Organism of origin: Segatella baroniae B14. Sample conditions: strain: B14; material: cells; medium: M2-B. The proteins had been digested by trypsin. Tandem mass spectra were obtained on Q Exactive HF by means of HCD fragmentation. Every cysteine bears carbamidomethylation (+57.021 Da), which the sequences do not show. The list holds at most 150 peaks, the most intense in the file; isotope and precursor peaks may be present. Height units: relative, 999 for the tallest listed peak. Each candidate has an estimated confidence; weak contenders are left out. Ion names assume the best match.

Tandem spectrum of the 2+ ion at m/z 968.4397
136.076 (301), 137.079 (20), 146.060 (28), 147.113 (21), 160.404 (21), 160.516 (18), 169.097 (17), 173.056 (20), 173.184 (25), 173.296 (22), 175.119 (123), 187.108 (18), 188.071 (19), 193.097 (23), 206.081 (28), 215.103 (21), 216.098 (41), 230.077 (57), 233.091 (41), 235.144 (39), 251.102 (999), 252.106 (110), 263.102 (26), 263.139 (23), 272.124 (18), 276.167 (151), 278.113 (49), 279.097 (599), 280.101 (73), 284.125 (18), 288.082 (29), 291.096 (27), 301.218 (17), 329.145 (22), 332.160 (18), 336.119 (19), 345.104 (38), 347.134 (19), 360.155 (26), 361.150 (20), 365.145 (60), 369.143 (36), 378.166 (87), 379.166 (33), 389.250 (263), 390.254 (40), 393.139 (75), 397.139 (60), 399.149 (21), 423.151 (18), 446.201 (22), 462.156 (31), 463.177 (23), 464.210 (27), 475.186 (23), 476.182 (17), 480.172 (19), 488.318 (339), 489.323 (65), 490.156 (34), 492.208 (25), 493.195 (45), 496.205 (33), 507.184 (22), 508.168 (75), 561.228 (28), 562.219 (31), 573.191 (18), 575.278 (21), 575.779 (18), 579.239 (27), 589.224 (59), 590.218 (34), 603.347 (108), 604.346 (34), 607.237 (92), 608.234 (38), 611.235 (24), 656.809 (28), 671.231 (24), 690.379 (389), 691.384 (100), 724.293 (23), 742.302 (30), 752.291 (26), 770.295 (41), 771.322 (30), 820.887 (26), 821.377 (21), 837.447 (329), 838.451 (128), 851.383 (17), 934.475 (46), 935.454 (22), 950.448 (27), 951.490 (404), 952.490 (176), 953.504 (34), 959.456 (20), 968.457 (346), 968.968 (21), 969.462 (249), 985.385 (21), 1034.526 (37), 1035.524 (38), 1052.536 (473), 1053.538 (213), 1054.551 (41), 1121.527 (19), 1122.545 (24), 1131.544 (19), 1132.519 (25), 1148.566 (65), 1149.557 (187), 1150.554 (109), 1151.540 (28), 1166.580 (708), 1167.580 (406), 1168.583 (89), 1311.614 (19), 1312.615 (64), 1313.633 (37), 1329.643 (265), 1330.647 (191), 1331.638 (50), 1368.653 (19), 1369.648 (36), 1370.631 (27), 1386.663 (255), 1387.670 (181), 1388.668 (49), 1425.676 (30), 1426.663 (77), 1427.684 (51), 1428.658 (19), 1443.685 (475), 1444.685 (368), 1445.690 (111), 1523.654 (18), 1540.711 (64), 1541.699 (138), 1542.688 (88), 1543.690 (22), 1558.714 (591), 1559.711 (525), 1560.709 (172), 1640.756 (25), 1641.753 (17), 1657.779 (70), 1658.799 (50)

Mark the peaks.
y1+ +R (175.119), y2+ +T (276.167), y3+ +L (389.250), y4+ +V (488.318), y5+ +D (603.347), y6+ +S (690.379), y7+ +F (837.447), y8+ +N (951.490), y9+ +T (1052.536), y10+ +N (1166.580), y11+ +Y (1329.643), y12+ +G (1386.663), y13+ +G (1443.685), y14+ +D (1558.714), y15+ +V (1657.779), b2+ +DY (279.097), b3+ +V (378.166), b4+ +D (493.195), b6+ +GG (607.237), b7+ +Y (770.295), b9+ +NT (985.385), y9-H2O+ (1034.526), y10-H2O+ (1148.566), y10-NH3+ (1149.557), y10-NH3++ (575.278), y11-NH3+ (1312.615), y11-NH3++ (656.809), y12-H2O+ (1368.653), y12-NH3+ (1369.648), y13-H2O+ (1425.676), y13-NH3+ (1426.663), y14-H2O+ (1540.711), y14-NH3+ (1541.699), y15-NH3+ (1640.756), y15-NH3++ (820.887), b3-H2O+ (360.155), b4-H2O+ (475.186), b6-H2O+ (589.224), b7-H2O+ (752.291), a2+ (251.102), a6+ (579.239), a7+ (742.302), internal DG (173.056), internal VD-CO (187.108), internal VD (215.103), internal NT (216.098), internal DGG (230.077), internal YV-CO (235.144), internal YV (263.139), internal VDG (272.124), internal YN (278.113), internal VDGG (329.145), internal DGGY (393.139), Imm-Y (136.076), Imm-Y iso1 (137.079), a2+ iso1 (252.106), b2+ iso1 (280.101), b3+ iso1 (379.166), y3+ iso1 (390.254), y4+ iso1 (489.323), y10-NH3++ iso1 (575.779), y5+ iso1 (604.346), y6+ iso1 (691.384), y7+ iso1 (838.451), y8+ iso1 (952.490), y9-H2O+ iso1 (1035.524), y9+ iso1 (1053.538), y10-NH3+ iso1 (1150.554), y10+ iso1 (1167.580), y10+ iso2 (1168.583), y11+ iso1 (1330.647), y12+ iso1 (1387.670), y12+ iso2 (1388.668), y13+ iso1 (1444.685), y13+ iso2 (1445.690), y14+ iso1 (1559.711), y14+ iso2 (1560.709), y15-NH3+ iso1 (1641.753)

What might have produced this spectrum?
DYVDGGYNTNFSDVLTR
Confidence: firm

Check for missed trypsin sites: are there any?
No, none.

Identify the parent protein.
TonB-dependent receptor (PBR_1409, D8DVX2), residues 194 to 210.

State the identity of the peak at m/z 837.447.
It is y7+ at m/z 837.447: the last 7 residues (FSDVLTR), charge 1+.

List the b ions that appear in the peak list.
b2, b3, b4, b6, b7 and b9.